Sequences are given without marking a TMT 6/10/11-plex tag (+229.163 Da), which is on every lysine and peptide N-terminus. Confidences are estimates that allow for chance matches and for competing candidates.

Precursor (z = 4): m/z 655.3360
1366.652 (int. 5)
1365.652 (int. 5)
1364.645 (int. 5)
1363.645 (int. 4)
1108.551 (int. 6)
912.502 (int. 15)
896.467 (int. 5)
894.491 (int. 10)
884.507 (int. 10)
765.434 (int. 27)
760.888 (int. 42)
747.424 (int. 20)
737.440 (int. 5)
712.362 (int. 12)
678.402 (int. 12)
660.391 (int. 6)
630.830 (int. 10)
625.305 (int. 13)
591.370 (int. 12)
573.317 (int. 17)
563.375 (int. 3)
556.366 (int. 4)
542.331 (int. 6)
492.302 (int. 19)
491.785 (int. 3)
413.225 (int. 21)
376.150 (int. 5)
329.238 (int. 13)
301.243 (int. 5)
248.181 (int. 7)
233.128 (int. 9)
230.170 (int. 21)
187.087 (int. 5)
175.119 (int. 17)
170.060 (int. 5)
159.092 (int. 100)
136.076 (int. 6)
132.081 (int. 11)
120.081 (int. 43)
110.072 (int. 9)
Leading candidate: VYVSSFWPYDYKPDTHR, probability 99%
Modified residues: only the fixed ones; Molecular formula: C119[13C]8H178N26[15N]2O32; Precursor mass error: -8.5 ppm; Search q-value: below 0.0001; From protein: Sarcalumenin (SRL, F6WRB4); Position in protein: 647-663; Organism: Equus caballus; Measured neutral mass: 2617.315 Da; Order not shown by the fragments: P13-D14, T15-H16
Peaks accounted for: 110.072 = immonium H, 120.081 = immonium F, 136.076 = immonium Y, 159.092 = immonium W, 175.119 = y1, 230.170 = tag ion, 301.243 = a1, 329.238 = b1, 376.150 = internal-PYD, 413.225 = y3, 491.785 = y6++, 492.302 = b2, 563.375 = a3, 573.317 = y7++, 591.370 = b3, 625.305 = y5, 630.830 = y8++, 660.391 = b4-H2O, 678.402 = b4, 712.362 = y9++, 737.440 = a5, 747.424 = b5-H2O, 760.888 = y10++, 765.434 = b5, 884.507 = a6, 894.491 = b6-H2O, 896.467 = internal-PYDYK, 912.502 = b6

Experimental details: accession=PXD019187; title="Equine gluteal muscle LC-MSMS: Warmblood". The sample comes from Equus caballus. Sample details: strain: Warmblood; material: gluteus medius muscle; mixed groups: myofibrillar myopathy and control horses in one TMT10 set; extract: RIPA buffer protein extract, tryptic peptides. Proteins were cut into peptides with trypsin. The instrument was Q Exactive HF.